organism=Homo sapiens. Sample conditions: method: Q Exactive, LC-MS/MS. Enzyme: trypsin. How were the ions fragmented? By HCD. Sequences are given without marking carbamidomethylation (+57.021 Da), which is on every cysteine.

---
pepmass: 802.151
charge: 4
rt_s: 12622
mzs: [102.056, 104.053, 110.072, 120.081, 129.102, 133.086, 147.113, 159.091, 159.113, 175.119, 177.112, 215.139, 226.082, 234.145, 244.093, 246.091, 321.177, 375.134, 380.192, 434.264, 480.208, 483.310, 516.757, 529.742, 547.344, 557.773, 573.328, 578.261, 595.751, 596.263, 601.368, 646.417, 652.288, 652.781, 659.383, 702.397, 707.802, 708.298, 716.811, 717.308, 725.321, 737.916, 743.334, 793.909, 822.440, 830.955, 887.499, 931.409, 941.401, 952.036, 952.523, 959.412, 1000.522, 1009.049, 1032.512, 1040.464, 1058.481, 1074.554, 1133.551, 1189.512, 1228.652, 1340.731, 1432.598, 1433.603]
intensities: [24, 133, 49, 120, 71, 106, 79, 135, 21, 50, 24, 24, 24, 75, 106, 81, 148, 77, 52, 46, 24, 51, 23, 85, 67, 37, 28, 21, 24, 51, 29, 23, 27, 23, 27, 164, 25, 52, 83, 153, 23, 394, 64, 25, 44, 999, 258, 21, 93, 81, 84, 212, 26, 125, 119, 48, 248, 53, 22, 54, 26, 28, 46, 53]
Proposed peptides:
1. ELHSEFSEVMNEIWASDQIRSAVLISSK (99%)
Elemental formula: C140H221N37O47S; Intensity explained: 83%; Cleavages seen: 18 of 27; Species: Homo sapiens; Observed mass: 3204.575 Da; Order taken from the database: E1-H3, S4-E5, S7-E8, S16-D17, Q18-A22
Ion assignments: 102.056 is a1, 104.053 is imm. M, 110.072 is imm. H, 120.081 is imm. F, 129.102 is y1-H2O, 147.113 is y1, 159.091 is imm. W, 215.139 is a2, 226.082 is int. NE-H2O, 234.145 is y2, 244.093 is int. NE, 246.091 is int. MN, 321.177 is y3, 375.134 is int. MNE, 380.192 is b3, 434.264 is y4, 480.208 is b8^2+, 529.742 is b9^2+, 547.344 is y5, 578.261 is b5-H2O, 596.263 is b5, 601.368 is y11^2+, 646.417 is y6, 652.288 is b11^2+, 702.397 is y13^2+, 707.802 is b12-H2O^2+, 708.298 is b12-NH3^2+, 716.811 is b12^2+, 725.321 is b6-H2O, 737.916 is y14^2+, 743.334 is b6, 822.440 is y15-NH3^2+, 830.955 is y15^2+, 887.499 is y16^2+, 941.401 is b8-H2O, 959.412 is b8, 1000.522 is y18-NH3^2+, 1009.049 is y18^2+, 1040.464 is b9-H2O, 1058.481 is b9, 1074.554 is y19^2+, 1189.512 is b10, 1432.598 is b12, 1433.603 is b12 M+1